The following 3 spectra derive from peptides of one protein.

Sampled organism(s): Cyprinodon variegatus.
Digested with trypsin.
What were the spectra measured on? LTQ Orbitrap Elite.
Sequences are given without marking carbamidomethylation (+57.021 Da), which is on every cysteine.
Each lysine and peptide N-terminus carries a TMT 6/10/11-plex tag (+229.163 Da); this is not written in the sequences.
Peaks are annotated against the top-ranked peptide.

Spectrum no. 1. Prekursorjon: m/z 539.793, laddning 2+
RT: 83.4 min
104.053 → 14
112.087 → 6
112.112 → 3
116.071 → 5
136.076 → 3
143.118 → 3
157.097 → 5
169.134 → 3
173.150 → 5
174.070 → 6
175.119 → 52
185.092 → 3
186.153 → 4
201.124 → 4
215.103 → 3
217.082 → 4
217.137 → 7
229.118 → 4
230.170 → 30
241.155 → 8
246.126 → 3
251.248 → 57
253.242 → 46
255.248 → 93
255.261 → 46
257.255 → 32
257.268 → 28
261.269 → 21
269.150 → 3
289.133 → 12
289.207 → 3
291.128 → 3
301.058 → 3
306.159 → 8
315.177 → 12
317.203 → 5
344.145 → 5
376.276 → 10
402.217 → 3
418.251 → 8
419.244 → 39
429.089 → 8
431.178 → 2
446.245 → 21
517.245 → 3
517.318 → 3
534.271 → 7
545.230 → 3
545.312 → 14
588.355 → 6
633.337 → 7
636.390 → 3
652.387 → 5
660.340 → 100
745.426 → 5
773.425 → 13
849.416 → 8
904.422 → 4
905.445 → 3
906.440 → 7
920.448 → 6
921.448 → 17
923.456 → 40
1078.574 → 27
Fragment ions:
- 175.119: y1 +R
- 306.159: y2 +M
- 419.244: y3 +L
- 534.271: y4 +D
- 633.337: y5 +V
- 317.203: b1 +S
- 446.245: b2 +E
- 545.312: b3 +V
- 660.340: b4 +D
- 773.425: b5 +L
- 289.133: y2-NH3
- 402.217: y3-NH3
- 517.245: y4-NH3
- 289.207: a1
- 418.251: a2
- 517.318: a3
- 745.426: a5
- 1078.574: p
- 344.145: int(EVD)
- 104.053: imm. M
- 112.087: imm. R-NH3
- 230.170: intact tag
Match: SEVDLMR (confident, 99%)

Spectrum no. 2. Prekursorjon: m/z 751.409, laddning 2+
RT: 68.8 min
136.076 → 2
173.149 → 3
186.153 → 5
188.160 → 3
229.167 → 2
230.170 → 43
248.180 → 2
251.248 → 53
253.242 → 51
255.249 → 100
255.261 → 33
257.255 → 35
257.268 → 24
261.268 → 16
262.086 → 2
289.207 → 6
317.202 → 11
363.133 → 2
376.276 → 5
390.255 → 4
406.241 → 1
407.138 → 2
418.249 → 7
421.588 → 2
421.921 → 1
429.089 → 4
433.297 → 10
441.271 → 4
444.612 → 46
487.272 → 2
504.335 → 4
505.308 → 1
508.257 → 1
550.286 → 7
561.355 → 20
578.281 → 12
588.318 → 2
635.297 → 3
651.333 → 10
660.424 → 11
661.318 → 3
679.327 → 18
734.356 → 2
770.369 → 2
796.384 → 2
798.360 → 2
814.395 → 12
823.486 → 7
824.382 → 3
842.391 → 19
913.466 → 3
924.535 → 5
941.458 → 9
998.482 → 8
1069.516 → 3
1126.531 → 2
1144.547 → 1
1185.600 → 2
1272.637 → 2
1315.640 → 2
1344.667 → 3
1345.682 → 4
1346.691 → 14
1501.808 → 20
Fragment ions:
- 376.276: y1 +K
- 433.297: y2 +G
- 504.335: y3 +A
- 561.355: y4 +G
- 660.424: y5 +V
- 823.486: y6 +Y
- 924.535: y7 +T
- 317.202: b1 +S
- 418.249: b2 +T
- 578.281: b3 +C
- 679.327: b4 +T
- 842.391: b5 +Y
- 941.458: b6 +V
- 998.482: b7 +G
- 1069.516: b8 +A
- 1126.531: b9 +G
- 661.318: b4-H2O
- 824.382: b5-H2O
- 289.207: a1
- 390.255: a2
- 550.286: a3
- 651.333: a4
- 814.395: a5
- 913.466: a6
- 1501.808: p
- 363.133: int(TCT)
- 136.076: imm. Y
- 230.170: intact tag
Match: STCTYVGAGK (confident, 99%)

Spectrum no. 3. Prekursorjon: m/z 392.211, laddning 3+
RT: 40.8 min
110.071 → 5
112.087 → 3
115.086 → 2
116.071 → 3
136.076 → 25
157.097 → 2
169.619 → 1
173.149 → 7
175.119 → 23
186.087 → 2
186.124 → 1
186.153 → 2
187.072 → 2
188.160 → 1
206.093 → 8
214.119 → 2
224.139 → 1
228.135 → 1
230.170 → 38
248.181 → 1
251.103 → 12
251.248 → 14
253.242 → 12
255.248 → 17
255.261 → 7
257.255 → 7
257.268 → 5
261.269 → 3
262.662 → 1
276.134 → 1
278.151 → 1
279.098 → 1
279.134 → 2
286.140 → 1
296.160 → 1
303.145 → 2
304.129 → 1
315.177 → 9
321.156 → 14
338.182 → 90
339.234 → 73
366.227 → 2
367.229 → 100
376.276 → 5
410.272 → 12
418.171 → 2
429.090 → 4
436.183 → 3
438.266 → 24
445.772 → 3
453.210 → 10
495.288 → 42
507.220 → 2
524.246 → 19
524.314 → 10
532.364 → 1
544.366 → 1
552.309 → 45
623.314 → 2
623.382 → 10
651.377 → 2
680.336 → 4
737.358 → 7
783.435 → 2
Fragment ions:
- 175.119: y1 +R
- 338.182: y2 +Y
- 453.210: y3 +D
- 524.246: y4 +A
- 623.314: y5 +V
- 680.336: y6 +G
- 737.358: y7 +G
- 367.229: b1 +H
- 438.266: b2 +A
- 495.288: b3 +G
- 552.309: b4 +G
- 651.377: b5 +V
- 321.156: y2-NH3
- 436.183: y3-NH3
- 507.220: y4-NH3
- 339.234: a1
- 410.272: a2
- 524.314: a4
- 623.382: a5
- 157.097: int(GV)
- 186.087: int(AGG)
- 187.072: int(AD)
- 214.119: int(GGV)
- 228.135: int(GVA)
- 251.103: int(DY-CO)
- 279.098: int(DY)
- 286.140: int(VAD)
- 110.071: imm. H
- 112.087: imm. R-NH3
- 136.076: imm. Y
- 230.170: intact tag
Match: HAGGVADYR (confident, 99%)

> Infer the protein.
GMP reductase (GMPR, A0A3Q2DZ84).

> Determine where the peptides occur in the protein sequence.
SEVDLMR (28-34), HAGGVADYR (278-286), STCTYVGAGK (314-323).

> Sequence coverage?
Residues covered: 26; residues in the protein: 347; coverage: 7%.